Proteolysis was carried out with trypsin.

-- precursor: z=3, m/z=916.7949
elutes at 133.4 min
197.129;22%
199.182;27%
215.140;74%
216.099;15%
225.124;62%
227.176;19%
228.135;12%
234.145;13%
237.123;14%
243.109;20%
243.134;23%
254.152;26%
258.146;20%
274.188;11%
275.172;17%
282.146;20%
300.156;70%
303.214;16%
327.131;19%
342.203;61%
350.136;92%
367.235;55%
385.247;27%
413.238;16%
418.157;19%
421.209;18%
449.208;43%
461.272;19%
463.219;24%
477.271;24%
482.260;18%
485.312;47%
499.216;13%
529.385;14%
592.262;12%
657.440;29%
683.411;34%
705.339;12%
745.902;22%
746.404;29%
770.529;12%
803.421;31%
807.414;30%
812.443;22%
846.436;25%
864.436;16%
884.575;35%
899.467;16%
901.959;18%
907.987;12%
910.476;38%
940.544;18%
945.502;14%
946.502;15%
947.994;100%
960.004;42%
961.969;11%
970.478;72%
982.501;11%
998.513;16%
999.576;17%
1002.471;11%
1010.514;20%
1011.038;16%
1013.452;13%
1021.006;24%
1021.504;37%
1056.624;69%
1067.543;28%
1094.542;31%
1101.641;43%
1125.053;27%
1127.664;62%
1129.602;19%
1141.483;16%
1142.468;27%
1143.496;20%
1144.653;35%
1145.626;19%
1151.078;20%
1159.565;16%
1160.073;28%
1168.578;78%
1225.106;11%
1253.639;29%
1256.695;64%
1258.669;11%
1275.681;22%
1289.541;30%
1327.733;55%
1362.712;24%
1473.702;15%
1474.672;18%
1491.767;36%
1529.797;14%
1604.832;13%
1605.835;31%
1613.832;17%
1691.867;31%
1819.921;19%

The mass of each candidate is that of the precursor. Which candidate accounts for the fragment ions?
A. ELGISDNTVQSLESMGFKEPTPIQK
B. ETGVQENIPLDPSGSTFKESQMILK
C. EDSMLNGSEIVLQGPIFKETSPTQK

ELGISDNTVQSLESMGFKEPTPIQK, candidate A.

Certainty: high
Ions assigned:
215.14 → a2
225.12 → b2-H2O
243.13 → b2
258.15 → y2-NH3
275.17 → y2
282.15 → b3-H2O
300.16 → b3
342.20 → y6²⁺
385.25 → a4
413.24 → b4
418.16 → int SDNT
482.26 → b5-H2O
485.31 → y4
683.41 → y6
812.44 → y7
846.44 → y15²⁺
901.96 → y16-NH3²⁺
910.48 → y16²⁺
940.54 → y8
960.00 → y17²⁺
1010.51 → y18²⁺
1067.54 → y19²⁺
1125.05 → y20²⁺
1144.65 → y10
1159.57 → y21-H2O²⁺
1160.07 → y21-NH3²⁺
1168.58 → y21²⁺
1225.11 → y22²⁺
1253.64 → y23²⁺
1258.67 → y11-NH3
1275.68 → y11
1362.71 → y12
1473.70 → b14
1491.77 → y13
1604.83 → y14
1691.87 → y15
1819.92 → y16